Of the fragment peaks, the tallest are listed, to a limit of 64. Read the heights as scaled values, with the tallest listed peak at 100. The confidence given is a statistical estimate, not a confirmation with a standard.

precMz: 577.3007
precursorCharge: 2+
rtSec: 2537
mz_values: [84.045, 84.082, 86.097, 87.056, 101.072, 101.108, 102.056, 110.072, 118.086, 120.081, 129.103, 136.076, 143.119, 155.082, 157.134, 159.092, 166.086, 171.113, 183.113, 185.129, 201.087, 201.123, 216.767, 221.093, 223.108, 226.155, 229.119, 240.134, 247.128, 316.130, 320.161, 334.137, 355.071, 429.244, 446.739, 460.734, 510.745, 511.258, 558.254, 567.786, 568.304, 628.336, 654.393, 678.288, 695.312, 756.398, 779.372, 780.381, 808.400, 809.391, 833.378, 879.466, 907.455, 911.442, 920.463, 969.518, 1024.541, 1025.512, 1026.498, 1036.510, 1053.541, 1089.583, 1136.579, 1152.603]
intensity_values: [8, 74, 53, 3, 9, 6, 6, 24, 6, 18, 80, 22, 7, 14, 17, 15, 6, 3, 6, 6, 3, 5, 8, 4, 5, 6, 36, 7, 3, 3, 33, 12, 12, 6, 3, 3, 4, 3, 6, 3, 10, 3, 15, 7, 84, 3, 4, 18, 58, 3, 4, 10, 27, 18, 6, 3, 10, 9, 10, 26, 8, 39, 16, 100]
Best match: KENDAHLVEV
Certainty: strong, 90%
Calculated monoisotopic mass: 1152.5775 Da
Cleavages seen: 5 of 9
Protein match: Tropomodulin-3 (TMOD3, Q9NYL9)
Annotated peaks:
84.045,Imm-E-H2O
84.082,Imm-K-NH3
86.097,Imm-L/I
87.056,Imm-N
101.108,a1
102.056,Imm-E
110.072,Imm-H
118.086,y1
229.119,y2-H2O
240.134,b2-H2O
247.128,y2
558.254,b5
678.288,b6-NH3
695.312,b6
808.400,b7
879.466,a8
907.455,b8
1036.510,b9

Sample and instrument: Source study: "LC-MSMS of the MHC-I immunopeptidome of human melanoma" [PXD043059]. Sampled organism(s): Homo sapiens. Recorded for this sample: extract: MHC class I immunoprecipitated peptides. A protease was not used on the sample before the peptides were measured. Recorded on orbitrap.